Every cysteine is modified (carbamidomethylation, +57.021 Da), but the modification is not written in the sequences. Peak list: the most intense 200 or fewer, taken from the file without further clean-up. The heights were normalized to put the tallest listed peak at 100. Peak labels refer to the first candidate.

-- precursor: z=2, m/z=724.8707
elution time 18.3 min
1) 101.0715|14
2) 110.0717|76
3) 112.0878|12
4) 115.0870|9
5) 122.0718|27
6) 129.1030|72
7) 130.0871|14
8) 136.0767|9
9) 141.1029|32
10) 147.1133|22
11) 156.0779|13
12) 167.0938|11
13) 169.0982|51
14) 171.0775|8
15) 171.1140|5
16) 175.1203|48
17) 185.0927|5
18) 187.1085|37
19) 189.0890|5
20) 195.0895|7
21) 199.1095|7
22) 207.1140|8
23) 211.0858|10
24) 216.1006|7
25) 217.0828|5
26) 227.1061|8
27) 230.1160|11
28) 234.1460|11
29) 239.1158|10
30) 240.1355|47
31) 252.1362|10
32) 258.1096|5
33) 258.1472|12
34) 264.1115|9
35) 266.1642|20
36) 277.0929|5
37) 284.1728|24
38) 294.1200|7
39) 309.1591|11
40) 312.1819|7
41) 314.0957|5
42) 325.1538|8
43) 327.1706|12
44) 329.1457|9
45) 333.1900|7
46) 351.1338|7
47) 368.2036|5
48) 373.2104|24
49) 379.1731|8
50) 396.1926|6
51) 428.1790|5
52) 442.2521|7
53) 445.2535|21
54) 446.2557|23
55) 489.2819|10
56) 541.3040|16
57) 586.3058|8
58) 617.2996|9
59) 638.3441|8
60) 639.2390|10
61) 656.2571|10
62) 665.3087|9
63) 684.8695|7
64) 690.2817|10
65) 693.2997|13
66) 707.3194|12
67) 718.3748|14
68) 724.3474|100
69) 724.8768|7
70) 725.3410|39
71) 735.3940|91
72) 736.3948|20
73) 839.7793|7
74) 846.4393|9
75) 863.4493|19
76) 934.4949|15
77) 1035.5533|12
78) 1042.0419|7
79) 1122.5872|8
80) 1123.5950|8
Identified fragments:
ion	m/z
y1 +R	175.1203
y2 +H	312.1819
y5 +PTQ	638.3441
y6 +P	735.3940
y7 +Q	863.4493
y8 +A	934.4949
y9 +T	1035.5533
y10 +S	1122.5872
b2 +PA	169.0982
b3 +A	240.1355
b4 +S	327.1706
y6-NH3	718.3748
y7-NH3	846.4393
b4-H2O	309.1591
b5-H2O	396.1926
a2	141.1029
parent²⁺	724.8768
internal-AAS	230.1160
immonium Q	101.0715
immonium H	110.0717
immonium R-NH3	112.0878
y6 M+1	736.3948
y10 M+1	1123.5950
Leading candidate: PAASSTAQPPTQHR
Confidence: 99%
PTMs: none
Order taken from the database: P1-A2, P10-Q12

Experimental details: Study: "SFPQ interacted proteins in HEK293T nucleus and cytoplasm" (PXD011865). The sample comes from Homo sapiens. Experimental condition: strain: HEK293T; material: cytoplasmic fraction; extract: anti-SFPQ immunoprecipitation. Proteins were cut into peptides with trypsin. MS instrument: LTQ Orbitrap Elite | fragmentation: HCD.